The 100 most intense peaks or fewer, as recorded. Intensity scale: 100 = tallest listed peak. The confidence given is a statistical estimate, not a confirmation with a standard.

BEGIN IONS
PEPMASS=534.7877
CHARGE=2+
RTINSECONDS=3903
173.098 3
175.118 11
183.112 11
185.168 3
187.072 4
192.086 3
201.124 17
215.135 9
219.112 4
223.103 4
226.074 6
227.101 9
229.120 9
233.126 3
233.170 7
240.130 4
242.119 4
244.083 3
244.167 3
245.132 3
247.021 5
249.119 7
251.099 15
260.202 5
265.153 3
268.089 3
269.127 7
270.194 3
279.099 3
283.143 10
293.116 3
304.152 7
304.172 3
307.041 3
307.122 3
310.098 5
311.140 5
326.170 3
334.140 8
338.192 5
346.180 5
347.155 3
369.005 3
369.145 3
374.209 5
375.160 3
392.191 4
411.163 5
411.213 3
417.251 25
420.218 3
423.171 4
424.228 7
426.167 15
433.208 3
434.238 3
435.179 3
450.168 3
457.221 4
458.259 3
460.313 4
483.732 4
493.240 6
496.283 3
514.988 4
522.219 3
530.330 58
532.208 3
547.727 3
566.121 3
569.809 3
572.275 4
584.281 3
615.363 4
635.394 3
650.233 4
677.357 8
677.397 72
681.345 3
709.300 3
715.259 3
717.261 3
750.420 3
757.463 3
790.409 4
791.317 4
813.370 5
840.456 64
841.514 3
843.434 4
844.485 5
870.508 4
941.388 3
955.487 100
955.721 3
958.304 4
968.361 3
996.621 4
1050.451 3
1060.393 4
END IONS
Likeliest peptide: IDYFLIER (confidence 0.99)
Calculated mass: 1067.5651 Da | Bonds covered: 6 of 7 | Precursor neutral mass: 1067.561 Da | Residues the ladder does not order: I6-E7
Matched peaks:
175.118  y1
201.124  a2
229.120  b2
279.099  int. DY
283.143  int. YF-CO
311.140  int. YF
417.251  y3
426.167  int. DYF
530.330  y4
677.397  y5
840.456  y6
955.487  y7

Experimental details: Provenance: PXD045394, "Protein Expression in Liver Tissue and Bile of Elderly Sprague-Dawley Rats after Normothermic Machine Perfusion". Sample from Rattus norvegicus. Sample conditions: strain: Sprague-Dawley; material: liver tissue. Digestion of the proteins employed trypsin. Analysis was carried out on impact II.